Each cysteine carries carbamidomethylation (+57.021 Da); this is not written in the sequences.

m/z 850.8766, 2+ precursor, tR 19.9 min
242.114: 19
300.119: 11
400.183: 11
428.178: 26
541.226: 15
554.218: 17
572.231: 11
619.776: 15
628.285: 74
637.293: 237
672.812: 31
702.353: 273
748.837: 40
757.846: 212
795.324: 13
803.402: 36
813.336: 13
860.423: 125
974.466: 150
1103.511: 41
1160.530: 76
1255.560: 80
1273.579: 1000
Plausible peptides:
* GEP[Oxidation]GAP[Oxidation]GENGTP[Oxidation]GQTGAR: favoured, 75%
Neutral mass: 1699.739 Da
Fragment ions:
- int. P[Oxidation]GA, 242.114
- b3, 300.119
- a5, 400.183
- b5, 428.178
- b6, 541.226
- int. P[Oxidation]GENGT, 572.231
- y13-H2O++, 628.285
- y13++, 637.293
- y14++, 672.812
- y7, 702.353
- y16-H2O++, 748.837
- y16++, 757.846
- y8, 803.402
- y9, 860.423
- y10, 974.466
- y11, 1103.511
- y12, 1160.530
- y13-H2O, 1255.560
- y13, 1273.579

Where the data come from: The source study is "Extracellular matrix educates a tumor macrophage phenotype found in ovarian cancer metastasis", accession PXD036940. Sample: Homo sapiens. Proteins were subjected to digestion with trypsin. Instrument of acquisition: Q Exactive.